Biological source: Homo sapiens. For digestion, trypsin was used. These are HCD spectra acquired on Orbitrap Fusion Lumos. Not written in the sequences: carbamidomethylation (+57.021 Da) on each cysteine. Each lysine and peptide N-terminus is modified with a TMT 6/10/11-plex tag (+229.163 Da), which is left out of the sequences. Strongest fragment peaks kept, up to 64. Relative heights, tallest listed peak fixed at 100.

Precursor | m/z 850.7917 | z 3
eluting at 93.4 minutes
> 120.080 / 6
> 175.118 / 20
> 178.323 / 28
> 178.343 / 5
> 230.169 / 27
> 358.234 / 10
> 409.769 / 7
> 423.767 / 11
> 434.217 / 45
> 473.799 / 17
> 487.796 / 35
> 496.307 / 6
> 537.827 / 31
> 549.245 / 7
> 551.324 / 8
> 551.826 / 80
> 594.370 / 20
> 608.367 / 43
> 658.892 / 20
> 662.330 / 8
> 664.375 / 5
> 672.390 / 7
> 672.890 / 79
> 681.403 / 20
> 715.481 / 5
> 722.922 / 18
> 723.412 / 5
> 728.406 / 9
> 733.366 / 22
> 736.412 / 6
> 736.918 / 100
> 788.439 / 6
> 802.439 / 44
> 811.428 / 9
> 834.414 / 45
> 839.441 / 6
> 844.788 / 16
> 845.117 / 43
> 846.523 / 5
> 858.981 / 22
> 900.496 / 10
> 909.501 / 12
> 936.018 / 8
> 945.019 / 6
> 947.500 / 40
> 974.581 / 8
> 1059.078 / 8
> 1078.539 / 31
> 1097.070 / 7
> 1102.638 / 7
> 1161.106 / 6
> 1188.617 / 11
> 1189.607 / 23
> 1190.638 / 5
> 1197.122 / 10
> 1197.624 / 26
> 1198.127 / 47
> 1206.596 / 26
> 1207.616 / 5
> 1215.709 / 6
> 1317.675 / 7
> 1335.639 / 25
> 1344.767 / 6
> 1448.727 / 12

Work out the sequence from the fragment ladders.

From precursor m/z 850.7917 and charge 3+, the neutral mass comes to 2549.353 Da.

y fragments, read from the C-terminus, starting with one water and one proton (19.018):
y1 175.118: +156.100 = R
y3 434.217: +259.099 = a mass that would fit C(+57.02) + V, or M + Q
y4 549.245: +115.028 = D
y5 662.330: +113.085 = L/I
y6 733.366: +71.036 = A
y7 834.414: +101.048 = T
y8 947.500: +113.086 = L/I
y9 1078.539: +131.039 = M
y10 1206.596: +128.057 = Q
y11 1335.639: +129.043 = E
y12 1448.727: +113.088 = L/I
Gap from the last y ion to MH+: 1101.63 = residues not identified by this step

Reading the b ions from the N-terminus, with a proton (1.007) as the start:
b2 715.481: +714.474 = a mass that would fit K(+229.16) + Q, after taking off the terminal +229.16
b3 846.523: +131.042 = M
b4 974.581: +128.058 = Q
b5 1102.638: +128.057 = Q
b7 1344.767: +242.129 = a mass that would fit E + L/I

Putting the steps together: {714.474}MQQLEQMLTALD{259.099}R. This is not a full sequence. L stands for leucine or isoleucine, which have the same mass.

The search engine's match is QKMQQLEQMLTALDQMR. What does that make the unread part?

714.474 Da is (tmt)-QK(tmt), whose residues add up to 714.479.
259.099 Da is QM, whose residues add up to 259.099.
Its calculated mass is 2549.353 Da, and the precursor gives 2549.353.

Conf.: near certain, 99%
Matched peaks: [(175.12, "y1"), (434.22, "y3"), (549.25, "y4"), (662.33, "y5"), (733.37, "y6"), (834.41, "y7"), (947.50, "y8"), (1078.54, "y9"), (1206.60, "y10"), (1335.64, "y11"), (1448.73, "y12"), (1097.07, "y16++"), (715.48, "b2"), (846.52, "b3"), (423.77, "b3++"), (974.58, "b4"), (487.80, "b4++"), (1102.64, "b5"), (551.83, "b5++"), (608.37, "b6++"), (1344.77, "b7"), (672.89, "b7++"), (736.92, "b8++"), (802.44, "b9++"), (858.98, "b10++"), (909.50, "b11++"), (945.02, "b12++"), (1059.08, "b14++"), (1188.62, "b16++"), (664.38, "b7-NH3++"), (728.41, "b8-NH3++"), (900.50, "b11-H2O++"), (936.02, "b12-H2O++"), (844.79, "prec-H2O+++"), (845.12, "prec-NH3+++"), (230.17, "cleaved tag")]